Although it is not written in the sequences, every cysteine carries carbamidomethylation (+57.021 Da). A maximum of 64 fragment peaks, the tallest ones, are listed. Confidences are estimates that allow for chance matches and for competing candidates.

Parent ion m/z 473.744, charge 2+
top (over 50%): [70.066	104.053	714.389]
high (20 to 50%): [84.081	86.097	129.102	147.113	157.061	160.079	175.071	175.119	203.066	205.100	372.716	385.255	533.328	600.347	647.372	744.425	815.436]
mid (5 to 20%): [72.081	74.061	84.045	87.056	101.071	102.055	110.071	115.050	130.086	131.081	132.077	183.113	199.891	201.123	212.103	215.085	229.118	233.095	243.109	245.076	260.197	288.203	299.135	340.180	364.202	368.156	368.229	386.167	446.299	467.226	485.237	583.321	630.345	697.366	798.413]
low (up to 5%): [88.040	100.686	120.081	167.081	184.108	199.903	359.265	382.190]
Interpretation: MTNQSPLR [firm, 99%]
Modifications: none
Chemical formula: C38H67N13O13S
Calculated monoisotopic mass: 945.4702 Da
Backbone bonds with an ion: 6 of 7
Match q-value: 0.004
From protein: Beta-glucuronidase (Gusb, P06760)
Species: Rattus norvegicus
Precursor neutral mass: 945.473 Da
Cleavage: one end was not made by the enzyme
Fragment ions: 70.07 = imm(P), 74.06 = imm(T), 84.05 = imm(Q-17), 86.10 = imm(L/I), 87.06 = imm(N), 101.07 = imm(Q), 104.05 = imm(M), 175.12 = y1, 205.10 = a2, 215.09 = b2-18, 233.10 = b2, 288.20 = y2, 368.23 = y3-17, 385.26 = y3, 583.32 = y5-17, 600.35 = y5, 697.37 = y6-17, 714.39 = y6, 798.41 = y7-17, 815.44 = y7

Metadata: The sample is from Rattus norvegicus. Experimental condition: method: nanoLC-MS/MS, data-dependent acquisition, label-free. The peptides result from digestion with trypsin.